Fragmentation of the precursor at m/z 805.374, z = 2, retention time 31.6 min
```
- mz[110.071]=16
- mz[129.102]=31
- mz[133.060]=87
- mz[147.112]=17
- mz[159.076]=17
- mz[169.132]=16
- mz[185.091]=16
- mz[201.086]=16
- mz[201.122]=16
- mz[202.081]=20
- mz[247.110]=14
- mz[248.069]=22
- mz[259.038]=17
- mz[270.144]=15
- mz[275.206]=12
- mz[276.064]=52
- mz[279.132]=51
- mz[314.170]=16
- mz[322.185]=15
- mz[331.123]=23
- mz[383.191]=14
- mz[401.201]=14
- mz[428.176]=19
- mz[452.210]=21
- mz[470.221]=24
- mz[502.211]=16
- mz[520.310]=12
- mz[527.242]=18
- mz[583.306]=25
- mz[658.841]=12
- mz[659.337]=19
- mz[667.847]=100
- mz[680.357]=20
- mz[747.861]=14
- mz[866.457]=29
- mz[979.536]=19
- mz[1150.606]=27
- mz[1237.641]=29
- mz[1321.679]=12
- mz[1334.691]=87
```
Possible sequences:
#1 DC(cam)PSGNLSVEEFKK (90%)
Mods: carbamidomethylation on C2
Molecular formula: C68H108N18O25S
Intensity explained: 51%
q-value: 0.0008
Protein: Neurocalcin homolog isoform X1 (LOC116305731, A0A6P8IWQ5)
Observed mass: 1608.733 Da
Order not shown by the fragments: G5-N6, S8-V9, E10-F12
Peak labels:
147.112  y1+
275.206  y2+
680.357  y5+
866.457  y7+
979.536  y8+
1150.606  y10+
1237.641  y11+
1334.691  y12+
667.847  y12++
747.861  y13++
276.064  b2+
129.102  y1-H2O+
658.841  y12-H2O++
659.337  y12-NH3++
248.069  a2+
185.091  int PS
201.122  int LS

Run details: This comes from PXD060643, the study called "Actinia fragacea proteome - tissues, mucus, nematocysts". Organism of origin: Actinia fragacea. Conditions of this sample: extract: SDT buffer protein extract, trypsin digest. The sample was digested using trypsin. Run on Q Exactive HF, fragmented with HCD.